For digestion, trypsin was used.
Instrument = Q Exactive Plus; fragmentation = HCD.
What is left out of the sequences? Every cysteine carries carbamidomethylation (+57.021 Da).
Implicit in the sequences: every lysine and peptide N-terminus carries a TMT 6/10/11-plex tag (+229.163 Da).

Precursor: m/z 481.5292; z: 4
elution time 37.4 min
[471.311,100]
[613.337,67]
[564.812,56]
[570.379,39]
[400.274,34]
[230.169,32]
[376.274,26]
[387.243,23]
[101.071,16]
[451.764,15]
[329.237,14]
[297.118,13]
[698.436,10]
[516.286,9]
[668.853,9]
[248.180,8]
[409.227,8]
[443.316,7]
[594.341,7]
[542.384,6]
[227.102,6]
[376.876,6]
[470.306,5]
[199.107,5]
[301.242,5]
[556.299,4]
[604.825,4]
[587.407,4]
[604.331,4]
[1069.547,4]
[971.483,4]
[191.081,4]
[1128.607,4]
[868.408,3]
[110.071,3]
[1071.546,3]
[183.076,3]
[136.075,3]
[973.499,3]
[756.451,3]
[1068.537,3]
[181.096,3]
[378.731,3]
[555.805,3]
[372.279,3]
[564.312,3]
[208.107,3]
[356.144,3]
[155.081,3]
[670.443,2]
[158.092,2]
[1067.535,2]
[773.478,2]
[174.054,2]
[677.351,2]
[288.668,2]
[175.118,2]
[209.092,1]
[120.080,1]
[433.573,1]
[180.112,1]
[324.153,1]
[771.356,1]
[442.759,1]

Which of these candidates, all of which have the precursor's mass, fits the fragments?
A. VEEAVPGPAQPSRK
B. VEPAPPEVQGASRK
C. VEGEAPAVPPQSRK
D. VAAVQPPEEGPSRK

VAAVQPPEEGPSRK, choice D.

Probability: 99%
Ion assignments: 101.071 = imm Q, 155.081 = int(GP), 199.107 = int(PE-CO), 209.092 = int(PE-H2O), 227.102 = int(PE), 230.169 = cleaved tag, 301.242 = a1, 324.153 = int(PPE), 329.237 = b1, 356.144 = int(PEE), 372.279 = a2, 376.274 = y1, 376.876 = y8+++, 378.731 = y5-NH3++, 387.243 = y5++, 400.274 = b2, 409.227 = y9+++, 442.759 = y6-H2O++, 443.316 = a3, 451.764 = y6++, 471.311 = b3, 516.286 = y7++, 542.384 = a4, 555.805 = y8-H2O++, 556.299 = y8-NH3++, 564.812 = y8++, 570.379 = b4, 604.331 = y9-H2O++, 604.825 = y9-NH3++, 613.337 = y9++, 668.853 = y10-NH3++, 670.443 = a5, 698.436 = b5, 756.451 = y5-NH3, 773.478 = y5, 1128.607 = y8